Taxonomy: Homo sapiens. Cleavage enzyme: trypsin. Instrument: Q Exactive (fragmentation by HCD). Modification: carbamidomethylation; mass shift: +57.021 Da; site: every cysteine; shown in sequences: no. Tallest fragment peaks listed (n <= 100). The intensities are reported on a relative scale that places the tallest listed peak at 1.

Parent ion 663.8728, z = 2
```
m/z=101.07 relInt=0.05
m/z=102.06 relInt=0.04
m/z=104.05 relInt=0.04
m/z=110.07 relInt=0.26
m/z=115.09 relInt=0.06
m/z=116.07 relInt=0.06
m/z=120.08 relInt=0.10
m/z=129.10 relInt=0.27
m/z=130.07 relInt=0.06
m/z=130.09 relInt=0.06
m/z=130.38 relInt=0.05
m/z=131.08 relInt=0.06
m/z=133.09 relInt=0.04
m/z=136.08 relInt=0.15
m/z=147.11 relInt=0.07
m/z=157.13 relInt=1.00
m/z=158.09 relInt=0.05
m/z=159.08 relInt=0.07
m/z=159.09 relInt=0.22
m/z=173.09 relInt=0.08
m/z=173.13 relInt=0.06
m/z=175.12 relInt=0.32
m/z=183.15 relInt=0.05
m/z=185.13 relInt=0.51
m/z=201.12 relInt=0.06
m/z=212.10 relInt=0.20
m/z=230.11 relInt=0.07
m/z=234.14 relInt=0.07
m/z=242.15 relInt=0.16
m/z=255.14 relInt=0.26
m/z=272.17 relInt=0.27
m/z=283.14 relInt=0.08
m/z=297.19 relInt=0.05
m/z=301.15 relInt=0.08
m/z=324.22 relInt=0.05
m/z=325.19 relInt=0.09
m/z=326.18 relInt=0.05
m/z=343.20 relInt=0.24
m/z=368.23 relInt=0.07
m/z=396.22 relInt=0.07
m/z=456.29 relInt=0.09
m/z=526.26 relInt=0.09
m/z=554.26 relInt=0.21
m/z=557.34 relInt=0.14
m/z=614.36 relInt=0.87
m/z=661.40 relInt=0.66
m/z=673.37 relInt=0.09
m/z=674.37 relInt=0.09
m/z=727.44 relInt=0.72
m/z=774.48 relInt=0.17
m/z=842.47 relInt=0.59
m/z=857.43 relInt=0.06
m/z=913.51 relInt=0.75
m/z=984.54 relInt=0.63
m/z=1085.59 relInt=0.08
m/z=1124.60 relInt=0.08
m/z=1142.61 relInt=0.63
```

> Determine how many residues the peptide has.
Its length is 14 residues.

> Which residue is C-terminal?
R, arginine.

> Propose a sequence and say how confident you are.
  ALGTAADLGTLAPR, 99%

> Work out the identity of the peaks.
157.13 -> a2; 614.36 -> y6; 913.51 -> y9; 727.44 -> y7; 984.54 -> b11; 1142.61 -> y12; 842.47 -> y8; 185.13 -> b2; 175.12 -> y1; 272.17 -> y2; 255.14 -> y2-NH3; 343.20 -> b4; 212.10 -> int(GTA-H2O); 242.15 -> b3; 557.34 -> y5; 325.19 -> b4-H2O; 456.29 -> y4; 1085.59 -> y11; 301.15 -> int(GTAA); 1124.60 -> y12-H2O; 173.09 -> int(TA); 230.11 -> int(GTA); 159.08 -> int(GT); 396.22 -> b5-H2O; 131.08 -> int(GT-CO); 326.18 -> y3-NH3; 158.09 -> y1-NH3